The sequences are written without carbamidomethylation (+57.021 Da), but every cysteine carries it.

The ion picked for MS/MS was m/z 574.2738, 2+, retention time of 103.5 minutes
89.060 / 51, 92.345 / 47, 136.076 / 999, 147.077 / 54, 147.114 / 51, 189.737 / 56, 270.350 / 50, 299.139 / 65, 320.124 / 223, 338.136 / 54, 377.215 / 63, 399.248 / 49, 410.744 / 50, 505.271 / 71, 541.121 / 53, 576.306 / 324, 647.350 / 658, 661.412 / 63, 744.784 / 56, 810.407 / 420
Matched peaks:
377.215 y3 +TTR
505.271 y4 +Q
576.306 y5 +A
647.350 y6 +A
810.407 y7 +Y
338.136 b3 +SSY
320.124 b3-H2O
147.077 a2
136.076 Y immonium
Possible peptides:
#1 SSYYAAQTTR (0.99)
Mods: none
Molecular formula: C49H74N14O18
Calculated mass: 1146.5306 Da
Share of listed intensity explained: 83%
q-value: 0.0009
Protein: tRNA hydroxylation protein P (trhP, P56113)
Taxon: Helicobacter pylori
Precursor neutral mass: 1146.533 Da

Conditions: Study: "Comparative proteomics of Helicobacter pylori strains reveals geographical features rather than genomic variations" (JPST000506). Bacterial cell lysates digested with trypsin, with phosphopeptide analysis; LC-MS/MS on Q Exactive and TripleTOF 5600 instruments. The proteins were cleaved with trypsin.